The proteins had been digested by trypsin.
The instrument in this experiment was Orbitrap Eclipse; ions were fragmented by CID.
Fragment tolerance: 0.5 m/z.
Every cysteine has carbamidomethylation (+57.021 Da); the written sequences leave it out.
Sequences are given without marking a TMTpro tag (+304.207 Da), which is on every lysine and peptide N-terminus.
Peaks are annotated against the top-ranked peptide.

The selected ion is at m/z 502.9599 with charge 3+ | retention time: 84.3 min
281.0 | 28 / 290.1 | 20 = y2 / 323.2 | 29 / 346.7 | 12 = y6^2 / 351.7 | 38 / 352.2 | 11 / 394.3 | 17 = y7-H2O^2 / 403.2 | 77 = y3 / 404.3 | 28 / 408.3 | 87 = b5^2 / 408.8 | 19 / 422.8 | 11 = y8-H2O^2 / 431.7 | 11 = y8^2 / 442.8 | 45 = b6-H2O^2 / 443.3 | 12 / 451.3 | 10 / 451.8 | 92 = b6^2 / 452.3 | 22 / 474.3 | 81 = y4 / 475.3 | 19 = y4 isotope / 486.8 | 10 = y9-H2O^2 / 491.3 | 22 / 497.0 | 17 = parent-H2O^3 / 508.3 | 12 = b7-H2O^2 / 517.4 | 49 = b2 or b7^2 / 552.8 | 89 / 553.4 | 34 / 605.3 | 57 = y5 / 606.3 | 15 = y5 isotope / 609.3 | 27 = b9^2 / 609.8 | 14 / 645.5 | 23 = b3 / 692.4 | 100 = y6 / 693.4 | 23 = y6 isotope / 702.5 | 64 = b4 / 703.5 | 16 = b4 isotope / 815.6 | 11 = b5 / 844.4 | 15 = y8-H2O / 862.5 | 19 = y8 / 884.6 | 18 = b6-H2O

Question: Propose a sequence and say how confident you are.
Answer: VIQGLSMAIDR
Chance of being right: 99%